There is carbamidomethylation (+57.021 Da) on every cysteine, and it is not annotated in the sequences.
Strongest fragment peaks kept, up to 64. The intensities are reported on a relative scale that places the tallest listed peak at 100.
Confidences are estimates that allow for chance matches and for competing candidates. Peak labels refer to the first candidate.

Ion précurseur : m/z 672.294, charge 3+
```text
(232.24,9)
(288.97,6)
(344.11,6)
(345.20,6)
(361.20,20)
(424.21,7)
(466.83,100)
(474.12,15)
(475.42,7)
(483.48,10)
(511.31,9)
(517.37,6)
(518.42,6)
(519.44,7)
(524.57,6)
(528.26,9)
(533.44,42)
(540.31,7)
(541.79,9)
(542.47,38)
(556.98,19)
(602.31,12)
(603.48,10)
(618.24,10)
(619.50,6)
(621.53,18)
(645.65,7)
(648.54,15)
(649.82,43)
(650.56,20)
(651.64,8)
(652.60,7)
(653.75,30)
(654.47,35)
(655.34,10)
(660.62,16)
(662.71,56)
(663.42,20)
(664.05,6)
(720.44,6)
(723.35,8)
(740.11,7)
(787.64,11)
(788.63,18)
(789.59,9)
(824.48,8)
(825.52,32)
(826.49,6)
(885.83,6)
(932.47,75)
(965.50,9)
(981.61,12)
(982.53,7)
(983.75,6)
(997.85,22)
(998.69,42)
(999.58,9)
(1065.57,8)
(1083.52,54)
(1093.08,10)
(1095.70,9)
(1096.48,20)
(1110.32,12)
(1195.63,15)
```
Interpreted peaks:
y2 232.24
y5 621.53
y6 720.44
y8 932.47
y8 2+ 466.83
y9 2+ 540.31
y11 2+ 619.50
b11 1083.52
b11 2+ 542.47
b13 2+ 648.54
b11-H2O 1065.57
b11-H2O 2+ 533.44
b6-H2O or y17 3+ 602.31
Peptide matches:
1. NPVDHGTGTGFPDVNCDGR | fairly high, 90%
PTMs: only the fixed ones
Calculated mass: 2013.8599 Da
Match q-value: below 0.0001
Residues whose order the peaks leave open: N1-G8, T9-G10, P12-D13, N15-D17, G18-R19

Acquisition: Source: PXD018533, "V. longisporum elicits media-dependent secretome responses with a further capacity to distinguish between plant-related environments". Source species: Verticillium longisporum. Recorded for this sample: strain: Vl43; material: culture supernatant (exoproteome); medium: simulated xylem medium; time: 4 days in test medium after 4 days pre-culture. The proteins underwent trypsin digestion. Setup: LTQ Orbitrap Velos, CID. Expect fragment mass errors of up to 0.5 m/z.